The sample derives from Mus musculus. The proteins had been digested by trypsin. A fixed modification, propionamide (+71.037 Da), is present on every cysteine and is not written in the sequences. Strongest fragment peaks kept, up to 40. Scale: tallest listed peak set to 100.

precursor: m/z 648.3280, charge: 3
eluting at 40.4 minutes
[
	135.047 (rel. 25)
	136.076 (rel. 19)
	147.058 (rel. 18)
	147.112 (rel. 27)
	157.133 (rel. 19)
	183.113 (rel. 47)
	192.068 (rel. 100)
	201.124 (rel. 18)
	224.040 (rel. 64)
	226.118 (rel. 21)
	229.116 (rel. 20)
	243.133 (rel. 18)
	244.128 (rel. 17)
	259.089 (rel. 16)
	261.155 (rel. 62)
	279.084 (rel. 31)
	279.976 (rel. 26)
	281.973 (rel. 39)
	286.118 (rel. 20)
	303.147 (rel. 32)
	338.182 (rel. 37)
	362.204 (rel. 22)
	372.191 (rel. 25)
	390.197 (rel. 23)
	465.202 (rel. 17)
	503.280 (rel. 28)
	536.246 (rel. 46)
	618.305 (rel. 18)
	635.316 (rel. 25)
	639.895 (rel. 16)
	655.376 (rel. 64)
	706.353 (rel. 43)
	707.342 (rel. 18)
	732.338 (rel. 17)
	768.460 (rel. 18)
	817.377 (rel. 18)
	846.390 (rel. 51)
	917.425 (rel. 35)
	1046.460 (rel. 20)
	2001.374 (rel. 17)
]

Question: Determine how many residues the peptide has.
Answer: It contains 17 residues.

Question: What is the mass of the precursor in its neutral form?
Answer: Taking the proton mass 1.00728 off the m/z and then multiplying by 3 gives 1941.962 Da.

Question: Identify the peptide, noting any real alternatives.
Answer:
#1 LDKVQALEEANNDLENK, 99%

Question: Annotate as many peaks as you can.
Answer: 147.112 = y(1), 201.124 = a(2), 229.116 = b(2), 244.128 = y(2)-NH3, 261.155 = y(2), 372.191 = y(3)-H2O, 390.197 = y(3), 503.280 = y(4), 618.305 = y(5), 655.376 = b(6), 732.338 = y(6), 768.460 = b(7), 846.390 = y(7), 917.425 = y(8), 1046.460 = y(9)

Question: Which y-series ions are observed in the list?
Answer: y1, y2, y3, y4, y5, y6, y7, y8 and y9.

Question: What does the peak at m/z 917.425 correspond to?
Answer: For m/z 917.425, the assignment is y(8): the last 8 residues (ANNDLENK), charge 1+.

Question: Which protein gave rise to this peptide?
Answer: Keratin, type I cytoskeletal 9 (KRT9, P35527, Homo sapiens), residues 168 to 184.